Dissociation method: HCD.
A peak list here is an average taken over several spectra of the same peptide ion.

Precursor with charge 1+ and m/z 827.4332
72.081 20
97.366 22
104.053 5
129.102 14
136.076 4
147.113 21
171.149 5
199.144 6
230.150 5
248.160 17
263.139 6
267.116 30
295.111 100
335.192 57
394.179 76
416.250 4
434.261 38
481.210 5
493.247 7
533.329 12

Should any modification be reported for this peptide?
No.

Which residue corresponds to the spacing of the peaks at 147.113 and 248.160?
The interval measures 101.047 and matches threonine (T), residue mass 101.048.

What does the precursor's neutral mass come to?
From (m/z − 1.00728) × 1 we get 826.426 Da.

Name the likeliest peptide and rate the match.
- MYVVSTK: firm, 99%

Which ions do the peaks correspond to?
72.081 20 imm. V
97.366 22 none
104.053 5 imm. M
129.102 14 y1-H2O
136.076 4 imm. Y
147.113 21 y1
171.149 5 int VV-CO
199.144 6 int VV
230.150 5 y2-H2O
248.160 17 y2
263.139 6 int YV
267.116 30 a2
295.111 100 b2
335.192 57 y3
394.179 76 b3
416.250 4 y4-H2O
434.261 38 y4
481.210 5 none
493.247 7 b4
533.329 12 y5

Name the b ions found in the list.
b2, b3 and b4.